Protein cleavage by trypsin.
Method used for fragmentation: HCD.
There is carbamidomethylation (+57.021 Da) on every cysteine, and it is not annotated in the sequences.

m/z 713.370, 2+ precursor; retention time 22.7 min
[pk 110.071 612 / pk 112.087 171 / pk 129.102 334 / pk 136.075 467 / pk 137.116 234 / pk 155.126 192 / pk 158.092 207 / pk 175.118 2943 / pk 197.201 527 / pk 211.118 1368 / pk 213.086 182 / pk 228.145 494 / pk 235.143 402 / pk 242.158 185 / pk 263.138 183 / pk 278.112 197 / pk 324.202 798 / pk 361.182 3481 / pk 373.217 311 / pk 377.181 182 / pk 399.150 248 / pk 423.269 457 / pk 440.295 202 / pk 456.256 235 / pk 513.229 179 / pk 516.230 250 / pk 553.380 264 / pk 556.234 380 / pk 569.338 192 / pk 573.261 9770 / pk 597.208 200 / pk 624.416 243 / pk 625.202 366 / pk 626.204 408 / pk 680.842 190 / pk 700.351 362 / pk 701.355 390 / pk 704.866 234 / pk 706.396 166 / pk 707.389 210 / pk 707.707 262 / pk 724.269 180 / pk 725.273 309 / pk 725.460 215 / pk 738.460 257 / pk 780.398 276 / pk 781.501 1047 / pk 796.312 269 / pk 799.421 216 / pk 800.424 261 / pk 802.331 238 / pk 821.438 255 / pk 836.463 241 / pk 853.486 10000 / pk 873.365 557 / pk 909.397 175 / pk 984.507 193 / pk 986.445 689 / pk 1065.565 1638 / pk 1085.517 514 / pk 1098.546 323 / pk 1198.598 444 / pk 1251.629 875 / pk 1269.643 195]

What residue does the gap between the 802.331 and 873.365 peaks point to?
A difference of 71.034 is observed; it matches alanine (A), residue mass 71.037.

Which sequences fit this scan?
ARIVLANDPDADR (confidence 0.90)

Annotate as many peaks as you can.
112.087 is immonium R-NH3, 158.092 is y1-NH3, 175.118 is y1, 211.118 is b2-NH3, 213.086 is internal DP, 228.145 is b2, 324.202 is b3-NH3, 361.182 is y3, 399.150 is internal DPDA, 423.269 is b4-NH3, 440.295 is b4, 553.380 is b5, 556.234 is y5-NH3, 573.261 is y5, 624.416 is b6, 704.866 is p-NH3²⁺, 738.460 is b7, 802.331 is y7, 836.463 is b8-NH3, 853.486 is b8, 873.365 is y8, 986.445 is y9, 1065.565 is b10, 1085.517 is y10, 1198.598 is y11, 1251.629 is b12

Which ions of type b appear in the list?
b2, b4, b5, b6, b7, b8, b10 and b12.

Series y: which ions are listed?
y1, y3, y5, y7, y8, y9, y10 and y11.

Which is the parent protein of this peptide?
Phosphopentomutase (PGM2, Q96G03), residues 315 to 327.